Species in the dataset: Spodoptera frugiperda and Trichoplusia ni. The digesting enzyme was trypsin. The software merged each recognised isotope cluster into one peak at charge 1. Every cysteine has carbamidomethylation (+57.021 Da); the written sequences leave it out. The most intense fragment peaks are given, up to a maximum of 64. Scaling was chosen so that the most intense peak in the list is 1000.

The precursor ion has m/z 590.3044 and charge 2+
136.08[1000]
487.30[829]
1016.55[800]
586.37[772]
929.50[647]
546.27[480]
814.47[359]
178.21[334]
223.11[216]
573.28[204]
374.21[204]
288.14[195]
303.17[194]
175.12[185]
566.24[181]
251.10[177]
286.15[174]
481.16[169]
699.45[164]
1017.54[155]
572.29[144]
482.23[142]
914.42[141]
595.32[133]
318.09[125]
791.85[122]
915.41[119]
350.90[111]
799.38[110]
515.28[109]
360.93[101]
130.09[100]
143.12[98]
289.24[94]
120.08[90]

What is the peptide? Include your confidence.
  YSDDLVIAGAR, 99%

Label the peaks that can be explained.
- 136.08: imm. Y
- 175.12: y_1+
- 223.11: a_2+
- 251.10: b_2+
- 286.15: y_3-NH3+
- 303.17: y_3+
- 318.09: internal SDD
- 374.21: y_4+
- 481.16: b_4+
- 487.30: y_5+
- 586.37: y_6+
- 699.45: y_7+
- 814.47: y_8+
- 929.50: y_9+
- 1016.55: y_10+

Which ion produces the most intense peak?
m/z 136.08 is due to imm. Y, that is, the immonium ion of tyrosine.